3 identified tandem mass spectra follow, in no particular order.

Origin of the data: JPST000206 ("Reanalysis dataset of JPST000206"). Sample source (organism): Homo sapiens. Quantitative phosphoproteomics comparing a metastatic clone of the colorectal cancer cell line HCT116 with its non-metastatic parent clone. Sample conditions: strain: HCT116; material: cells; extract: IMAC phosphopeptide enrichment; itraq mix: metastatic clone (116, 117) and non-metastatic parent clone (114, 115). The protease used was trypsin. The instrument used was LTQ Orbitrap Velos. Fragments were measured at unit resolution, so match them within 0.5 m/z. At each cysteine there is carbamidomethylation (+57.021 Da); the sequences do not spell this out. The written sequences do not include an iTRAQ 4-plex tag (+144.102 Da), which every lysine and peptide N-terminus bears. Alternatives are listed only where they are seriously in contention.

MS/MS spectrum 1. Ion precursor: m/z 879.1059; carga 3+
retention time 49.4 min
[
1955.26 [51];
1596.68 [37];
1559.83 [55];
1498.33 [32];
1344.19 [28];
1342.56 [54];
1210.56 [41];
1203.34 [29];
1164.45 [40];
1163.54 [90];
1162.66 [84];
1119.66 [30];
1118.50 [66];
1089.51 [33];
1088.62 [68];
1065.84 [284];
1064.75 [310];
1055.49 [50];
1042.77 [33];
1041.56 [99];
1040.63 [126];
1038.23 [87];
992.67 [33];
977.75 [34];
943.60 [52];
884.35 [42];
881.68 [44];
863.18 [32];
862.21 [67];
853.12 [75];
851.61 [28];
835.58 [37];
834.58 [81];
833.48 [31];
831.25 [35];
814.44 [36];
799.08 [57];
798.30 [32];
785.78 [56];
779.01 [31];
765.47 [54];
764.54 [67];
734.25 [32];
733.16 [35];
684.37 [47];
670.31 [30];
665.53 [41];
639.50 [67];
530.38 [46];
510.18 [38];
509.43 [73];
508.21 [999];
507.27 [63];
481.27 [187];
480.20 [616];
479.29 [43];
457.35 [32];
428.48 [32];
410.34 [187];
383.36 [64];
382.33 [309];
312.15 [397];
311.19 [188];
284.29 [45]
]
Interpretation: S(+79.97)PVPPSCPAPQPRPPPPPPPGER
ID confidence: 90%
Modifications: phosphorylation on S1
Chemical formula: C112[13C]3H180N32[15N]O34PS
Theoretical neutral mass: 2634.2900 Da
Marked peaks: y10 at 1040.63, y20++ at 1064.75, y22++ at 1162.66, b1 at 312.15, b3 at 508.21, b11 at 1342.56, b2-H3PO4 at 311.19, b3-H3PO4 at 410.34, b5-H2O at 684.37, b7-H3PO4 at 851.61, a3 at 480.20, y10 13C at 1041.56

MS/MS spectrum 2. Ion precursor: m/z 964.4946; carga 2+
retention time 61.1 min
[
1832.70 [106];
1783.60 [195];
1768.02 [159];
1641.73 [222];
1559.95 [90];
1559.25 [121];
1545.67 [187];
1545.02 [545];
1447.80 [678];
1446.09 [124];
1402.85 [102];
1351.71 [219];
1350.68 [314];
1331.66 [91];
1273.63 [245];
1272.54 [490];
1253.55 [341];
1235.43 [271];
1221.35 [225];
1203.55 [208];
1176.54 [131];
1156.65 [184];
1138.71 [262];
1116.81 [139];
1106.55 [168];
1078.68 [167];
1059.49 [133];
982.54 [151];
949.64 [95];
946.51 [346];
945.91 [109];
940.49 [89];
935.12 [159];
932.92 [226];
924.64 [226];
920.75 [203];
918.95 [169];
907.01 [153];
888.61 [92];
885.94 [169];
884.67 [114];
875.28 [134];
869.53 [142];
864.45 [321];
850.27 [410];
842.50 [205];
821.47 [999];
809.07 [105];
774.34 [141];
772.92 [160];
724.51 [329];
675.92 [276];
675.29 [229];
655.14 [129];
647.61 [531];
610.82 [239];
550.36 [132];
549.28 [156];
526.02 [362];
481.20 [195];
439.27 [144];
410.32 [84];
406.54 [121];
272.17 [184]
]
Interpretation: AAPPPPPPPPPLESS(+79.97)PR
ID confidence: 90%
Other contenders: AAPPPPPPPPPLES(+79.97)SPR [5%]
Modifications: phosphorylation on S15
Chemical formula: C83[13C]3H135N21[15N]O26P
Theoretical neutral mass: 1926.9726 Da
Marked peaks, taking the likeliest candidate: y2 at 272.17, y3 at 439.27, y4 at 526.02, y5 at 655.14, y9 at 1059.49, y10 at 1156.65, y11 at 1253.55, y12 at 1350.68, y12++ at 675.92, y13 at 1447.80, y13++ at 724.51, y14 at 1545.02, y15 at 1641.73, y15++ at 821.47, b4 at 481.20, b6 at 675.29, b8 at 869.53, b13 at 1402.85, y8-H3PO4 at 864.45, y14++ or y15-H3PO4++ at 772.92, y12 13C at 1351.71

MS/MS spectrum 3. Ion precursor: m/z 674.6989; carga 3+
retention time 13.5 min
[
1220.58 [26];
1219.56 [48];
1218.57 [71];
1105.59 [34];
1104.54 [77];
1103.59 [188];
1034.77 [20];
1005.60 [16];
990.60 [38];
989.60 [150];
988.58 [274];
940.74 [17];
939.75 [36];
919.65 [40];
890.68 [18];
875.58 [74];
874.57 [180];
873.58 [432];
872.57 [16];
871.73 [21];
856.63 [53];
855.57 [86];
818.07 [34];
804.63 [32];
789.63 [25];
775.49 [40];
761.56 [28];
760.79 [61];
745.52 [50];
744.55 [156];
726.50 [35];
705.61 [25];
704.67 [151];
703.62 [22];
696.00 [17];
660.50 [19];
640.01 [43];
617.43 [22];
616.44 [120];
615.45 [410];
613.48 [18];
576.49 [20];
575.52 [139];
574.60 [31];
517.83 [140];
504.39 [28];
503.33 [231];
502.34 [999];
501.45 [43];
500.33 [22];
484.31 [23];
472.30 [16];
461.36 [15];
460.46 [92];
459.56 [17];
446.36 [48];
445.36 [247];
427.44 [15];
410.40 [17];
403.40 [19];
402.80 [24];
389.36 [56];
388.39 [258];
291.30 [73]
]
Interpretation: KKDDDDEEIGGPK
ID confidence: 98%
Modifications: only the fixed ones
Chemical formula: C75[13C]12H144N20[15N]4O30
Theoretical neutral mass: 2021.0764 Da
Marked peaks: y1 at 291.30, y2 at 388.39, y3 at 445.36, y4 at 502.34, y5 at 615.45, y6 at 744.55, y7 at 873.58, y8 at 988.58, y9 at 1103.59, y10 at 1218.57, b3 at 804.63, b3++ at 402.80, b4 at 919.65, b4++ at 460.46, b5 at 1034.77, b5++ at 517.83, b6++ at 575.52, b7++ at 640.01, b8++ at 704.67, b10++ at 789.63, b11++ at 818.07, y6-H2O at 726.50, y7-H2O at 855.57, y3 13C at 446.36, y4 13C at 503.33, y5 13C at 616.44, y6 13C at 745.52, y7-H2O 13C at 856.63, y7 13C at 874.57, y8 13C at 989.60, y9 13C at 1104.54, y10 13C at 1219.56